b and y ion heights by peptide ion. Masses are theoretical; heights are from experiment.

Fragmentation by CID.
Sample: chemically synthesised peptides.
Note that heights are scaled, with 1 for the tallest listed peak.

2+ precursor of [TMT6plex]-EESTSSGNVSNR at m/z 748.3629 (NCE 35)
323.667 ... 0.025 y6(2+), 359.213 ... 0.532 b1, 367.183 ... 0.013 y7(2+), 376.194 ... 0.089 y3, 461.223 ... 0.013 y9(2+), 475.262 ... 0.114 y4, 488.255 ... 0.747 b2, 504.739 ... 0.013 y10(2+), 569.260 ... 0.013 y11(2+), 575.287 ... 0.304 b3,
589.305 ... 0.127 y5, 646.327 ... 0.304 y6, 676.335 ... 0.405 b4, 733.359 ... 1.000 y7, 763.367 ... 0.190 b5, 820.391 ... 0.583 y8, 850.399 ... 0.240 b6, 907.421 ... 0.114 b7, 921.438 ... 0.443 y9, 1008.470 ... 0.696 y10,
1021.464 ... 0.671 b8, 1120.532 ... 0.633 b9, 1137.513 ... 0.532 y11, 1207.564 ... 0.240 b10, 1321.607 ... 0.304 b11

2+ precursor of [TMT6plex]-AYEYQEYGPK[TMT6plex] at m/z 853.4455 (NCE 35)
301.207 ... 0.200 b1, 376.276 ... 0.790 y1, 464.271 ... 0.180 b2, 473.328 ... 0.620 y2, 475.761 ... 0.060 y6(2+), 530.350 ... 0.480 y3, 593.313 ... 0.720 b3, 693.413 ... 0.960 y4, 703.346 ... 0.090 y9(2+), 756.377 ... 0.330 b4,
822.456 ... 1.000 y5, 884.435 ... 0.380 b5, 950.514 ... 0.260 y6, 1013.478 ... 0.980 b6, 1113.578 ... 0.690 y7, 1176.541 ... 0.540 b7, 1233.562 ... 0.680 b8, 1242.620 ... 0.320 y8, 1330.615 ... 0.190 b9, 1405.684 ... 0.490 y9

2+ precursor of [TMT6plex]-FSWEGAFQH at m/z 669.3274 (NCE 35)
284.135 ... 0.040 y2, 377.239 ... 0.050 b1, 431.204 ... 0.110 y3, 464.271 ... 0.040 b2, 481.212 ... 0.030 y8(2+), 502.241 ... 0.030 y4, 559.262 ... 0.200 y5, 650.350 ... 0.120 b3, 688.305 ... 0.030 y6, 779.393 ... 0.310 b4,
836.414 ... 0.160 b5, 874.384 ... 0.020 y7, 907.451 ... 0.670 b6, 961.416 ... 0.060 y8, 1054.520 ... 0.520 b7, 1182.578 ... 1.000 b8

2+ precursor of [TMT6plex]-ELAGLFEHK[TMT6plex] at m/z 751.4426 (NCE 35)
359.213 ... 0.600 b1, 376.276 ... 0.710 y1, 472.297 ... 0.480 b2, 480.279 ... 0.020 y6(2+), 513.335 ... 1.000 y2, 515.798 ... 0.090 y7(2+), 543.334 ... 0.550 b3, 563.808 ... 0.040 b8(2+), 572.340 ... 0.120 y8(2+), 600.355 ... 0.410 b4,
642.377 ... 0.310 y3, 713.440 ... 0.660 b5, 789.446 ... 0.570 y4, 860.508 ... 0.330 b6, 902.530 ... 0.120 y5, 959.551 ... 0.620 y6, 989.551 ... 0.750 b7, 1030.588 ... 0.520 y7, 1126.609 ... 0.330 b8, 1143.672 ... 0.410 y8

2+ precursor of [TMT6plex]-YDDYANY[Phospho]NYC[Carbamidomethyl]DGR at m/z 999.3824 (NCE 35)
347.167 ... 0.030 y3, 393.234 ... 0.090 b1, 507.198 ... 0.070 y4, 508.260 ... 0.380 b2, 514.171 ... 0.020 y7(2+), 571.192 ... 0.020 y8(2+), 623.287 ... 1.000 b3, 670.261 ... 0.090 y5, 688.242 ... 0.020 y10(2+), 745.756 ... 0.020 y11(2+),
784.304 ... 0.110 y6, 786.351 ... 0.210 b4, 803.269 ... 0.060 y12(2+), 857.388 ... 0.170 b5, 971.431 ... 0.410 b6, 1027.334 ... 0.080 y7, 1141.377 ... 0.220 y8, 1212.414 ... 0.190 y9, 1214.460 ... 0.090 b7, 1328.503 ... 0.090 b8,
1375.477 ... 0.740 y10, 1490.504 ... 0.270 y11, 1491.567 ... 0.230 b9, 1605.531 ... 0.130 y12, 1651.597 ... 0.030 b10, 1766.624 ... 0.300 b11, 1823.646 ... 0.070 b12

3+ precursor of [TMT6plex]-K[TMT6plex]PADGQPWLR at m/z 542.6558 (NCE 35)
175.119 ... 0.050 y1, 286.171 ... 0.010 y4(2+), 294.218 ... 0.170 b1(2+), 342.744 ... 0.010 b2(2+), 378.263 ... 0.040 b3(2+), 435.776 ... 1.000 b4(2+), 464.287 ... 0.030 b5(2+), 474.282 ... 0.020 y3, 520.270 ... 0.120 y9(2+), 528.316 ... 0.420 b6(2+),
571.335 ... 0.090 y4, 576.843 ... 0.080 b7(2+), 587.428 ... 0.090 b1, 669.882 ... 0.210 b8(2+), 699.394 ... 0.110 y5, 726.424 ... 0.150 b9(2+), 756.415 ... 0.450 y6, 871.442 ... 0.040 y7, 942.479 ... 0.010 y8, 1039.532 ... 0.180 y9,
1055.625 ... 0.030 b6

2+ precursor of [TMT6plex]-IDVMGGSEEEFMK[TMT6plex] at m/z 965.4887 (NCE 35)
343.254 ... 0.120 b1, 376.276 ... 0.260 y1, 458.281 ... 1.000 b2, 507.316 ... 0.150 y2, 557.350 ... 0.400 b3, 654.385 ... 0.310 y3, 687.318 ... 0.050 y10(2+), 688.390 ... 0.400 b4, 745.412 ... 0.200 b5, 783.427 ... 0.260 y4,
802.433 ... 0.130 b6, 889.465 ... 0.100 b7, 912.470 ... 0.270 y5, 1018.508 ... 0.310 b8, 1041.512 ... 0.080 y6, 1128.544 ... 0.170 y7, 1147.550 ... 0.230 b9, 1185.566 ... 0.310 y8, 1242.587 ... 0.750 y9, 1276.593 ... 0.370 b10,
1373.628 ... 0.730 y10, 1423.661 ... 0.220 b11, 1472.696 ... 0.690 y11, 1554.702 ... 0.200 b12, 1587.723 ... 0.370 y12